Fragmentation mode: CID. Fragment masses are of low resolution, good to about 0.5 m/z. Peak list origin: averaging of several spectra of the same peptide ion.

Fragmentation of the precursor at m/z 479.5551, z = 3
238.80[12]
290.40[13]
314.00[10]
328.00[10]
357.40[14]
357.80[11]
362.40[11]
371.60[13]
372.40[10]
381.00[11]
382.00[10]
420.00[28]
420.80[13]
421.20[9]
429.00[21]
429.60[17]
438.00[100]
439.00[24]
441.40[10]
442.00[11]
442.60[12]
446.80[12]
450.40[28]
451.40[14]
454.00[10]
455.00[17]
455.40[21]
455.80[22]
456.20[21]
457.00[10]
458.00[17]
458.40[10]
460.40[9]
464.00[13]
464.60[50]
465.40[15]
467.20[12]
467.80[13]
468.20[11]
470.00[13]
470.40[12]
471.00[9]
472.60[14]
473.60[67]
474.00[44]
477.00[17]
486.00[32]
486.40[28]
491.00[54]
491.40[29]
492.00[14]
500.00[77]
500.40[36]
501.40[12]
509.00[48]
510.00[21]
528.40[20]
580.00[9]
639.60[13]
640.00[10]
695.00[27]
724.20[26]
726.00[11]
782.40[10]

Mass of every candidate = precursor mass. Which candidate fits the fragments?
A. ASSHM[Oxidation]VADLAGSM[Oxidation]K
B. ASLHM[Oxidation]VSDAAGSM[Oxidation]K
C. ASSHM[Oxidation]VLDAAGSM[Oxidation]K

Answer: B
Matched fragment ions of the b and y series: 8 for A, 15 for B and 13 for C.

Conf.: 99%
Fragment ions: {"438.00": "y4", "500.00": "b10 2+", "473.60": "prec-H2O 3+", "491.00": "b10-H2O 2+ or y5-H2O", "464.60": "b9 2+", "509.00": "y5", "695.00": "y7", "439.00": "y4 isotope", "510.00": "y5 isotope", "429.00": "b8 2+", "371.60": "b7 2+", "639.60": "y12 2+", "381.00": "y3", "580.00": "y6"}